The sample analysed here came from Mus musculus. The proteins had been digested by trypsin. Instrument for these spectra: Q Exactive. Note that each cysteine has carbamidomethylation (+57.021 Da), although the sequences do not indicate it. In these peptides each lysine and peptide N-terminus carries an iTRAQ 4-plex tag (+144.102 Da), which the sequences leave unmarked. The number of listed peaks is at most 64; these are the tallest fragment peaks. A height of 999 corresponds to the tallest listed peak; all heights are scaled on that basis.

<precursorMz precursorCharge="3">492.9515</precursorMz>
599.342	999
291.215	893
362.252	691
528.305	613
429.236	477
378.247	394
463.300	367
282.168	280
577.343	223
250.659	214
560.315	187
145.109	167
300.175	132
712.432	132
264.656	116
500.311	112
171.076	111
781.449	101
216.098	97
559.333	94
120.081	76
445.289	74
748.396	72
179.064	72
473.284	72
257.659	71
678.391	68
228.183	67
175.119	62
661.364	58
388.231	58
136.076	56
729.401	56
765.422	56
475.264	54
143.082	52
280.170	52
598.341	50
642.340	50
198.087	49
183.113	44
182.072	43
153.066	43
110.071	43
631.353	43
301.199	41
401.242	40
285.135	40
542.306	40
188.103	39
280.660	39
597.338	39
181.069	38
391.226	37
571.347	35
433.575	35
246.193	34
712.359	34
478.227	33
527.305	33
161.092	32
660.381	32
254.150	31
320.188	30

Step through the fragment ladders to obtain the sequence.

Precursor m/z 492.9515, charge 3+, neutral mass 1475.833 Da.

y ladder from the C-terminus, baseline water + proton = 19.018:
y1 291.215: +272.197 = K(+144.10)
y2 362.252: +71.037 = A
y3 463.300: +101.048 = T
y4 577.343: +114.043 = N
y5 678.391: +101.048 = T
y6 765.422: +87.031 = S
From: last y ion; to: whole peptide (MH+); difference: 711.42 = a gap, left open

b series from the N-terminal end, starting value H+ (1.007):
b1 282.168: +281.161 = H with the terminal +144.10
b2 429.236: +147.068 = F
b3 528.305: +99.069 = V
b4 599.342: +71.037 = A
b5 712.432: +113.090 = L/I

Matched to HFVALSTNTAK, 1475.834 Da calc. The steps do not tell L from I, so the letters chosen there are not shown by the ladders.

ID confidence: confident, 99%
Identified fragments:
y1: 291.215
y2: 362.252
y3: 463.300
y4: 577.343
y5: 678.391
y6: 765.422
y10^2+: 598.341
b1: 282.168
b2: 429.236
b3: 528.305
b3^2+: 264.656
b4: 599.342
b4^2+: 300.175
b5: 712.432
y3-H2O: 445.289
y4-H2O: 559.333
y4-NH3: 560.315
y4-H2O^2+: 280.170
y4-NH3^2+: 280.660
y5-H2O: 660.381
y5-NH3: 661.364
y6-NH3: 748.396
b6-H2O: 781.449
b6-H2O^2+: 391.226
a2: 401.242
a3: 500.311
a4: 571.347
internal TN-CO: 188.103
internal TN-H2O: 198.087
internal TN: 216.098
immonium H: 110.071
immonium F: 120.081
tag ion: 145.109